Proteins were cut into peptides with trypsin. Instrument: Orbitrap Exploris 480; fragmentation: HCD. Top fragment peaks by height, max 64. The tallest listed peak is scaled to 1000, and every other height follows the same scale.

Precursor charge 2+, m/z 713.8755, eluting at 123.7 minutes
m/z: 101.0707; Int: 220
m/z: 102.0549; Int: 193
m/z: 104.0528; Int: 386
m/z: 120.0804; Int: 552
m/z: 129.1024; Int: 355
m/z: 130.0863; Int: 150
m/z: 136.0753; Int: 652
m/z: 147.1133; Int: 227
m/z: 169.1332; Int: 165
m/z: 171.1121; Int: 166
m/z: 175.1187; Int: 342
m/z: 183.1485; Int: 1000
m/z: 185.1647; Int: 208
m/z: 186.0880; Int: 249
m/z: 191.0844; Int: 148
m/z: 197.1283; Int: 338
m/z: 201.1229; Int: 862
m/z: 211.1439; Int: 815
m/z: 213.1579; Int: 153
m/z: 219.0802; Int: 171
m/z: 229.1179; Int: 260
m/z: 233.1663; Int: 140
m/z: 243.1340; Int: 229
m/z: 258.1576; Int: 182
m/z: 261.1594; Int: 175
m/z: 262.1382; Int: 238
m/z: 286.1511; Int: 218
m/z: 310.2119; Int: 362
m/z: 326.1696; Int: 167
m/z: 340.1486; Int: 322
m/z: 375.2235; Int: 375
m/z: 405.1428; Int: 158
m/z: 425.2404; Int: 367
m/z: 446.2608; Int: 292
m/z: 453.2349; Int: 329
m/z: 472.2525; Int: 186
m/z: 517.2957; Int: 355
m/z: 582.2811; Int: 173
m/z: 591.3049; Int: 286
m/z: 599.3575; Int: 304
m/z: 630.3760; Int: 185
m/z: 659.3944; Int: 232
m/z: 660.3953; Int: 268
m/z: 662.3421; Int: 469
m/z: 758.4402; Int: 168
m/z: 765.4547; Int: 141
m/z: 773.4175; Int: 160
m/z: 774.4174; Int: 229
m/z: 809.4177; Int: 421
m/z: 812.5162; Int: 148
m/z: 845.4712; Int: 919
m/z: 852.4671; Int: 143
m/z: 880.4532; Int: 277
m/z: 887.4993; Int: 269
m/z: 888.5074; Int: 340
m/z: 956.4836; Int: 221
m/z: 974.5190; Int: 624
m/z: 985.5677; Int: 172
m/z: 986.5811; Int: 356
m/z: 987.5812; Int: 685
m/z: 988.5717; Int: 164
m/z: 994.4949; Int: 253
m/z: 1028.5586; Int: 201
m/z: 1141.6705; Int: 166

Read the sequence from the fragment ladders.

A precursor at m/z 713.8755 with charge 2+ means a neutral mass of 1425.736 Da.

y series, reading in from the C-terminus, initial value water plus a proton (19.018):
y1 147.1133: +128.0955 = K
y2 262.1382: +115.0249 = D
y3 375.2235: +113.0853 = L/I
y4 446.2608: +71.0373 = A
y5 517.2957: +71.0349 = A
y6 630.3760: +113.0803 = L/I
y7 758.4402: +128.0642 = Q
y8 845.4712: +87.0310 = S
y9 974.5190: +129.0478 = E
Remainder from the last y ion to MH+: 452.22 = an unresolved gap

b series, read from the N-terminus, beginning at a proton (1.007):
b ion 340.1486: +339.1413 = an unresolved gap
b ion 453.2349: +113.0863 = L/I
b ion 582.2811: +129.0462 = E

Partial sequence: [339.1413]LESQLAALDK. L = Leu or Ile.

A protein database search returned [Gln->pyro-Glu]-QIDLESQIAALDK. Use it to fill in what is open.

339.1413 Da is [Gln->pyro-Glu]-QID, whose residues add up to 339.143.
The peptide's calculated mass is 1425.735 Da.

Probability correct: 99%
Peak labels: y8 = 845.47; y9 = 974.52; y3 = 375.22; a4 = 425.24; y5 = 517.30; y1-H2O = 129.10; a2 = 197.13; b4 = 453.23; b3 = 340.15; y4 = 446.26; y2 = 262.14; y1 = 147.11; Imm-Q = 101.07; Imm-E = 102.05; y6 = 630.38; b5 = 582.28; y7 = 758.44; y1-NH3 = 130.09